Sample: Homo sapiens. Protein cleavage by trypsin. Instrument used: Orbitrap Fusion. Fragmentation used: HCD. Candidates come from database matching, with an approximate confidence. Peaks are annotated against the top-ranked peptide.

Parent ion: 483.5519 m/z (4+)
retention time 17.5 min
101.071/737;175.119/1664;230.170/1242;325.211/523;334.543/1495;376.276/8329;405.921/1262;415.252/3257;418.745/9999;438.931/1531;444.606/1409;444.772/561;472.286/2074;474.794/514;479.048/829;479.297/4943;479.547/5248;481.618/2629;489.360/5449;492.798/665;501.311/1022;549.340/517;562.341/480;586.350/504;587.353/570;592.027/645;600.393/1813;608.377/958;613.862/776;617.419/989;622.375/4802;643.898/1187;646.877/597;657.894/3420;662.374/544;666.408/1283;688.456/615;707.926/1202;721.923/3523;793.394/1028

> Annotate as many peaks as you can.
Imm-Q (101.071); whole tag (230.170); b(4)+++ (334.543); y(1) (376.276); b(6)+++ (415.252); b(7)+++ (438.931); prec-H2O++++ (479.048); prec-NH3++++ (479.297); prec-NH3++++ isotope (479.547); b(8)+++ (481.618); y(2) (489.360); b(4)-NH3++ (492.798); b(4)++ (501.311); b(5)-NH3++ (549.340); y(3)-NH3 (600.393); b(6)-NH3++ (613.862); y(3) (617.419); b(6)++ (622.375); b(7)++ (657.894); y(4) (688.456); b(8)++ (721.923)

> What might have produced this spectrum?
1) [TMT6plex]-RK[TMT6plex]EEIEAQIK[TMT6plex] | 0.99

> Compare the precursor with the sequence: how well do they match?
theoretical_mz=483.5528; error=-1.8 ppm.

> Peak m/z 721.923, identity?
At m/z 721.923: b(8)++, corresponding to the first 8 residues (RKEEIEAQ), charge 2+.